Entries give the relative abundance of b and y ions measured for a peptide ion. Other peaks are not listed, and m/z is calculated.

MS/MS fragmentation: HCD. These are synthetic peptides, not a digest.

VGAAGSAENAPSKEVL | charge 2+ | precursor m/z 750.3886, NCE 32
228.134 | 100 [b3]; 672.393 | 88 [y6]; 157.097 | 55 [b2]
1201.606 | 48 [y12]; 635.307 | 40 [b14++]; 828.385 | 34 [b10]
1269.607 | 31 [b14]; 1057.552 | 30 [y10]; 299.171 | 22 [b4]
743.430 | 21 [y7]; 986.515 | 19 [y9]; 1272.643 | 19 [y13]
1144.584 | 18 [y11]; 488.308 | 17 [y4]; 443.225 | 16 [b6]
857.473 | 16 [y8]; 132.102 | 12 [y1]; 231.170 | 12 [y2]
356.193 | 12 [b5]; 643.305 | 9 [b8]; 757.348 | 8 [b9]

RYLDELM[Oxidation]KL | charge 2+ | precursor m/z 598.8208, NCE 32
790.409 | 100 [b6]; 677.325 | 93 [b5]; 937.445 | 73 [b7]
548.283 | 53 [b4]; 260.197 | 49 [y2]; 407.232 | 10 [y3]
433.256 | 7 [b3]; 520.316 | 4 [y4]; 132.102 | 3 [y1]
320.172 | 3 [b2]; 533.273 | 3 [b8++]; 1065.540 | 3 [b8]
395.708 | 2 [b6++]; 339.166 | 1 [b5++]; 764.386 | 1 [y6]

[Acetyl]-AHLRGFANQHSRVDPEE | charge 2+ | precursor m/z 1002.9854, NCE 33
816.411 | 100 [b14++]; 251.114 | 8 [b2]; 709.363 | 4 [b12++]
374.156 | 3 [y3]; 520.299 | 3 [b4]; 929.459 | 3 [b16++]
364.198 | 2 [b3]; 758.898 | 2 [b13++]; 1037.528 | 2 [b9]
631.313 | 1 [b11++]; 909.469 | 1 [b8]; 968.443 | 1 [y8]
1174.586 | 1 [b10]; 1485.672 | 1 [y13]

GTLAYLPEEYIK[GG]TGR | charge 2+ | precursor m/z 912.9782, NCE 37
1206.611 | 100 [y9]; 1319.695 | 18 [y10]; 980.516 | 14 [y7]
343.198 | 13 [b4]; 851.473 | 13 [y6]; 272.160 | 11 [b3]
1482.759 | 9 [y11]; 575.326 | 7 [y4]; 1109.559 | 7 [y8]
333.188 | 5 [y3]; 688.410 | 5 [y5]; 175.119 | 4 [y1]
232.140 | 4 [y2]; 506.261 | 3 [b5]; 603.809 | 3 [y9++]
1553.796 | 3 [y12]; 159.076 | 2 [b2]

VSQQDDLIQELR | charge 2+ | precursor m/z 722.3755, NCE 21
629.325 | 100 [y10++]; 545.304 | 96 [y4]; 672.841 | 69 [y11++]
1129.585 | 68 [y9]; 1001.526 | 66 [y8]; 658.388 | 53 [y5]
417.246 | 40 [y3]; 886.499 | 34 [y7]; 175.119 | 30 [y1]
899.447 | 28 [b8]; 288.203 | 27 [y2]; 443.225 | 23 [b4]
771.472 | 22 [y6]; 558.252 | 20 [b5]; 786.363 | 19 [b7]
315.166 | 13 [b3]; 1027.505 | 12 [b9]; 1269.632 | 11 [b11]
187.108 | 10 [b2]; 1156.548 | 9 [b10]; 565.296 | 8 [y9++]
1257.643 | 7 [y10]; 1344.675 | 3 [y11]

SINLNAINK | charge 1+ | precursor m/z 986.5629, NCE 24
613.330 | 100 [b6]; 726.414 | 57 [b7]; 445.277 | 41 [y4]
559.320 | 38 [y5]; 786.447 | 37 [y7]; 374.240 | 29 [y3]
542.293 | 26 [b5]; 672.404 | 20 [y6]; 428.250 | 17 [b4]
840.457 | 16 [b8]; 315.166 | 15 [b3]; 261.156 | 12 [y2]

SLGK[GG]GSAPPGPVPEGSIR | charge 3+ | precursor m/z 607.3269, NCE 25
658.352 | 100 [y6]; 553.304 | 84 [y11++]; 329.680 | 38 [y6++]
715.373 | 30 [b7]; 810.429 | 19 [y16++]; 966.500 | 18 [b10]
1008.547 | 17 [y10]; 854.473 | 13 [y8]; 911.495 | 11 [y9]
201.123 | 10 [b2]; 532.280 | 9 [b11++]; 427.740 | 8 [y8++]
406.717 | 7 [b8++]; 504.777 | 7 [y10++]; 581.814 | 6 [b12++]
1162.621 | 6 [b12]; 432.257 | 5 [y4]; 483.754 | 5 [b10++]
500.283 | 5 [b4]; 561.299 | 4 [y5]; 757.420 | 4 [y7]
812.426 | 4 [b8]; 1105.600 | 4 [y11]; 588.822 | 3 [y12++]
644.336 | 3 [b6]; 455.243 | 2 [b9++]; 557.304 | 2 [b5]
660.849 | 2 [y14++]; 175.119 | 1 [y1]; 781.918 | 1 [y15++]

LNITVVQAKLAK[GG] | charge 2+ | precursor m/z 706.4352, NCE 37
228.134 | 100 [b2]; 261.156 | 31 [y1]; 332.193 | 19 [y2]
871.536 | 18 [y7]; 573.372 | 17 [y4]; 644.409 | 14 [y5]
1071.652 | 13 [y9]; 772.468 | 12 [y6]; 341.218 | 9 [b3]
442.266 | 7 [b4]; 970.604 | 7 [y8]; 541.334 | 6 [b5]

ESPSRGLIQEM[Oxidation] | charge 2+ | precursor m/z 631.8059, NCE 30
166.053 | 100 [y1]; 523.769 | 91 [y9++]; 840.457 | 82 [b8]
968.516 | 78 [b9]; 295.096 | 44 [y2]; 1046.530 | 36 [y9]
1097.559 | 36 [b10]; 423.154 | 35 [y3]; 727.373 | 31 [b7]
614.289 | 17 [b6]; 217.082 | 13 [b2]; 949.477 | 12 [y8]
536.238 | 10 [y4]; 557.268 | 8 [b5]; 549.283 | 5 [b10++]

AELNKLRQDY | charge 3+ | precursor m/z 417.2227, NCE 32
694.352 | 100 [y5]; 581.268 | 56 [y4]; 822.447 | 53 [y6]
201.087 | 46 [b2]; 936.490 | 46 [y7]; 468.749 | 43 [y7++]
182.081 | 31 [y1]; 525.291 | 31 [y8++]; 411.727 | 29 [y6++]
589.812 | 12 [y9++]; 297.108 | 8 [y2]; 425.167 | 3 [y3]
534.793 | 3 [b9++]; 413.251 | 2 [b7++]; 314.171 | 1 [b3]